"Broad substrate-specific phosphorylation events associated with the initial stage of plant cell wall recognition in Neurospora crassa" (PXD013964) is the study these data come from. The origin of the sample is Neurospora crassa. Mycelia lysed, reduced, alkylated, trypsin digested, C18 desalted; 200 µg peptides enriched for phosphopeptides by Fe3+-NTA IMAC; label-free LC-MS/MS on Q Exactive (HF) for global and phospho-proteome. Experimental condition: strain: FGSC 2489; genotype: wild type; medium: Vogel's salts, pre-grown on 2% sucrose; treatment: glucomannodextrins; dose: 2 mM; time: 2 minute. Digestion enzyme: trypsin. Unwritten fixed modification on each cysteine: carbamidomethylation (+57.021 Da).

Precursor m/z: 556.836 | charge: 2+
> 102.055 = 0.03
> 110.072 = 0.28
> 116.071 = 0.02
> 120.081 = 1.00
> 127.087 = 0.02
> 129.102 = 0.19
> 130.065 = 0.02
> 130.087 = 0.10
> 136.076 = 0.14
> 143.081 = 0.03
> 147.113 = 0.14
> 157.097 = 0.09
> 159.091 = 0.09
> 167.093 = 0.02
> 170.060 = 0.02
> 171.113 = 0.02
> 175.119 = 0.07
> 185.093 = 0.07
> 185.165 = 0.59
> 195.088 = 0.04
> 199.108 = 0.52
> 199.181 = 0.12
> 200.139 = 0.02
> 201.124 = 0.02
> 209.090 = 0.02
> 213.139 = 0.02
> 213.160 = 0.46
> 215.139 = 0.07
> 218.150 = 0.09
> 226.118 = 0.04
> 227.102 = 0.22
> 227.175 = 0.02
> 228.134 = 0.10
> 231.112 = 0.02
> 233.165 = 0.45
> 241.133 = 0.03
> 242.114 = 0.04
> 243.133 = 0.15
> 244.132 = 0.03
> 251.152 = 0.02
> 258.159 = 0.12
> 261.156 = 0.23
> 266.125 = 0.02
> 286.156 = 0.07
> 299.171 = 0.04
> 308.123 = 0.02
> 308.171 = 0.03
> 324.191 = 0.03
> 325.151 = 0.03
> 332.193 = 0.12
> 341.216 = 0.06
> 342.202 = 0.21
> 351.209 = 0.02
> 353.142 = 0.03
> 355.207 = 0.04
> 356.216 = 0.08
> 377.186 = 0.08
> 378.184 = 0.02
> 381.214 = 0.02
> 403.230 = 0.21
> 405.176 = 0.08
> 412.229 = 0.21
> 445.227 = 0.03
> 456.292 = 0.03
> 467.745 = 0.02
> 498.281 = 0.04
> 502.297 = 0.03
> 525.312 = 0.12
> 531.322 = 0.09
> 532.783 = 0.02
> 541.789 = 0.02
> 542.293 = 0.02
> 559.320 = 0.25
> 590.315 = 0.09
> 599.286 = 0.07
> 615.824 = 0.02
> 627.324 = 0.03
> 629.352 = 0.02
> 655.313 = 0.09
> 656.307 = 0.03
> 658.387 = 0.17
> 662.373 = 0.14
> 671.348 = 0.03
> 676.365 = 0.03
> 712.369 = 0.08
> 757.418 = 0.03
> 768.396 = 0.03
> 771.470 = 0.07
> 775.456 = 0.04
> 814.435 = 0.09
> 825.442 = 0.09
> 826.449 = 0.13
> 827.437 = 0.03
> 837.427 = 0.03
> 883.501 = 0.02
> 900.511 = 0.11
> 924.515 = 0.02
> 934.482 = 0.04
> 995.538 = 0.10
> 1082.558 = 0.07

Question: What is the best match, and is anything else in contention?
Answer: VLELVGVAANK (prob. 99%)

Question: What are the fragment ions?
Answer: 102.055 (imm. E), 129.102 (y1-H2O), 130.087 (y1-NH3), 147.113 (y1), 185.165 (a2), 213.160 (b2), 228.134 (int GVA), 244.132 (y2-NH3), 261.156 (y2), 299.171 (int GVAA), 324.191 (b3-H2O), 332.193 (y3), 342.202 (b3), 356.216 (int LEL), 403.230 (y4), 502.297 (y5), 542.293 (y6-NH3), 559.320 (y6), 658.387 (y7), 771.470 (y8), 900.511 (y9)

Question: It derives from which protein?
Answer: Putative serine hydroxymethyltransferase, mitochondrial (cbs-2, Q7S5N8), residues 429 to 439.